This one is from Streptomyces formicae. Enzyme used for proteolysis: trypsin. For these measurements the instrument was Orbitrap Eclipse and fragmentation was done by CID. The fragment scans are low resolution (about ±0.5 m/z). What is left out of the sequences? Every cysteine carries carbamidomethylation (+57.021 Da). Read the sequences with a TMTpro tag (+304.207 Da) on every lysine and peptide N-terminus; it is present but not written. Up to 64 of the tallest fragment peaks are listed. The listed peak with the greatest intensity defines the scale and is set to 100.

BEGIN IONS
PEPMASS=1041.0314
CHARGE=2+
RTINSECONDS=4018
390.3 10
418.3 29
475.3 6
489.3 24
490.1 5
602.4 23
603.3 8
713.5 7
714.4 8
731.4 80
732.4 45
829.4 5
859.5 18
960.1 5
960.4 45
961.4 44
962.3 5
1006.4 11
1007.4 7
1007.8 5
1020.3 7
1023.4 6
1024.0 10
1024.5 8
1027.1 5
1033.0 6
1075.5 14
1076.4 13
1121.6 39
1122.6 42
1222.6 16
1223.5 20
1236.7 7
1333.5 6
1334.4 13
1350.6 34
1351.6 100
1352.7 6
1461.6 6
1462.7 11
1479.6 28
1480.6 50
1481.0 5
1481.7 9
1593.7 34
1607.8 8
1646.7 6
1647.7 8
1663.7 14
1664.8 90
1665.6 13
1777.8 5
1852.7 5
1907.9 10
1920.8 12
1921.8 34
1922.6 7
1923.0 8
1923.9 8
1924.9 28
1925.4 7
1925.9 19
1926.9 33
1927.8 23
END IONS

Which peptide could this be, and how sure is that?
IAIEQFDNDQQAQTR
Confidence: near certain

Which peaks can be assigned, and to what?
390.3 -> a1 | 418.3 -> b1 | 475.3 -> y4 | 489.3 -> b2 | 490.1 -> b2 13C | 602.4 -> b3 | 603.3 -> y5 | 713.5 -> b4-18 | 714.4 -> y6-17 or b4-17 | 731.4 -> y6 | 732.4 -> y6 13C | 829.4 -> y7-17 | 859.5 -> b5 | 960.4 -> y8 | 1006.4 -> b6 | 1007.4 -> b6 13C | 1075.5 -> y9 | 1121.6 -> b7 | 1222.6 -> y10 | 1350.6 -> y11 | 1462.7 -> y12-17 | 1479.6 -> y12 | 1646.7 -> y14-17 | 1663.7 -> y14

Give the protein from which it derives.
Putative arginine/ornithine binding protein (KY5_5402c, A0A291QF40), residues 212 to 226.

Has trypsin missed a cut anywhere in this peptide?
The peptide contains none.